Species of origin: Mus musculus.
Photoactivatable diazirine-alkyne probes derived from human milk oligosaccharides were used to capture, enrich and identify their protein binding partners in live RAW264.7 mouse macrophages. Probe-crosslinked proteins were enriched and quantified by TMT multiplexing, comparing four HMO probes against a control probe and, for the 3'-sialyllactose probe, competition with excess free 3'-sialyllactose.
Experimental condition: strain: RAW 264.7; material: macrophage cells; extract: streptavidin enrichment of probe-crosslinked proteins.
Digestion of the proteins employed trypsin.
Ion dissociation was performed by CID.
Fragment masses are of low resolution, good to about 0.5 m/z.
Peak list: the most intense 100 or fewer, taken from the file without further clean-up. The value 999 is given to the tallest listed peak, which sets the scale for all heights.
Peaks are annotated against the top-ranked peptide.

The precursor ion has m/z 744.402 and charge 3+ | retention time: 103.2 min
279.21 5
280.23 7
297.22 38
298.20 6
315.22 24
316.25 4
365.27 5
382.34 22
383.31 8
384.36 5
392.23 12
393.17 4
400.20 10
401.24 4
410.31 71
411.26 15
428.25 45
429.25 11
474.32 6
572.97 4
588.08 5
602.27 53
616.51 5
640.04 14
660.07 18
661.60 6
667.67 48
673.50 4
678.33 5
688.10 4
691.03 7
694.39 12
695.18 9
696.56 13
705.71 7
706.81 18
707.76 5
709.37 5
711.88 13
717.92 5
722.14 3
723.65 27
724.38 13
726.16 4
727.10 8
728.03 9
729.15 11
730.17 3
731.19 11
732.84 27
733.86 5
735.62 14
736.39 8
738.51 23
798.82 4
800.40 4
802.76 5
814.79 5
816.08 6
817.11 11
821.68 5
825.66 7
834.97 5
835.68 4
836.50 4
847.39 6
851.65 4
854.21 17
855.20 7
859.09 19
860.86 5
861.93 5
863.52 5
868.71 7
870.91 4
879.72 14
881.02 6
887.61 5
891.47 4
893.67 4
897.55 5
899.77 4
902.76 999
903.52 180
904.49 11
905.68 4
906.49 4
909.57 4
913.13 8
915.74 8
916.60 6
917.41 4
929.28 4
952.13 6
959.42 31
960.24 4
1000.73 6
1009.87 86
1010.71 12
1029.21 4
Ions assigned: {"902.76": "y15(2+)", "602.27": "y15(3+)", "959.42": "y16(2+)", "1009.87": "y17(2+)", "315.22": "b3", "428.25": "b4", "297.22": "b3-H2O", "410.31": "b4-H2O", "738.51": "precursor-H2O(3+)", "411.26": "b4-H2O iso1", "429.25": "b4 iso1"}
Plausible peptides:
1) VNTIPGFDGVVK(tmt)DADEAVR (0.90)
Elemental formula: C95[13C]4H160N25[15N]O32 | Theoretical neutral mass: 2230.1797 Da | Intensity explained: 61% | Bonds covered: 3 of 18 | Stretches of unproven order: V1-N2, P5-R19